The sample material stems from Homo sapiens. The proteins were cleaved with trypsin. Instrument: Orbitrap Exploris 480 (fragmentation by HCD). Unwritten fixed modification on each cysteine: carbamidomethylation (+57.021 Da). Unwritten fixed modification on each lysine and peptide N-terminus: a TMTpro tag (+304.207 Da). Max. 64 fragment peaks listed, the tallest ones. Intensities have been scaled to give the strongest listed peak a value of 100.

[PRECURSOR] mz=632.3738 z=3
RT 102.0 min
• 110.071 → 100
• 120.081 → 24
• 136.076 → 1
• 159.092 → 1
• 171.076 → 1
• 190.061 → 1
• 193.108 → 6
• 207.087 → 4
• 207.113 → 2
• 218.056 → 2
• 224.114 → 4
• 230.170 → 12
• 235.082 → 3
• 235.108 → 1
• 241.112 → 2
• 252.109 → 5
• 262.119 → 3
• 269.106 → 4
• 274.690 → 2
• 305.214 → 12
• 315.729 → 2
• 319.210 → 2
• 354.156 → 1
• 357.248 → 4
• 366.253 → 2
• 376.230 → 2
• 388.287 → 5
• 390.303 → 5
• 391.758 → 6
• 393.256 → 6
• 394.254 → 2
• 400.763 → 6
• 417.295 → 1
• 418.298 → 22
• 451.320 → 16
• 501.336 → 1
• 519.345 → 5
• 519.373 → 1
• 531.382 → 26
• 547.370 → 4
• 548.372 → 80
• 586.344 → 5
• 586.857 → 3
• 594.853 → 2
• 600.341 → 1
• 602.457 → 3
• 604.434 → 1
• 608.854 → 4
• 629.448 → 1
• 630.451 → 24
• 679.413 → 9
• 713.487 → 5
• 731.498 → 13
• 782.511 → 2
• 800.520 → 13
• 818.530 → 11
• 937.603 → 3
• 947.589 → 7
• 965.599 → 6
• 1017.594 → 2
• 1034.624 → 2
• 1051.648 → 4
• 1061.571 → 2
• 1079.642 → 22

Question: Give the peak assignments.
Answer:
110.071: imm H
120.081: imm F
207.113: int(SF-CO)
224.114: int(NH-CO)
235.108: int(SF)
241.112: int(HM-CO)
252.109: int(NH)
262.119: int(FN)
269.106: int(HM)
274.690: y2²⁺
305.214: intact tag
390.303: a1
418.298: b1
451.320: y1
531.382: b2
548.372: y2
600.341: b8-NH3²⁺
602.457: a3
608.854: b8²⁺
630.451: b3
679.413: y3
713.487: b4-H2O
731.498: b4
800.520: b5-H2O
818.530: b5
937.603: a6
947.589: b6-H2O
965.599: b6
1051.648: a7
1079.642: b7

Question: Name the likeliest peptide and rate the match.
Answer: ILVTSFNHMPK
Chance of being right: 99%

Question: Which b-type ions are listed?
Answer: b1, b2, b3, b4, b5, b6, b7 and b8.

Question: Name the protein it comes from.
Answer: Slit homolog 3 protein (SLIT3, O75094), residues 196 to 206.

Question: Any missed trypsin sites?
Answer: Zero.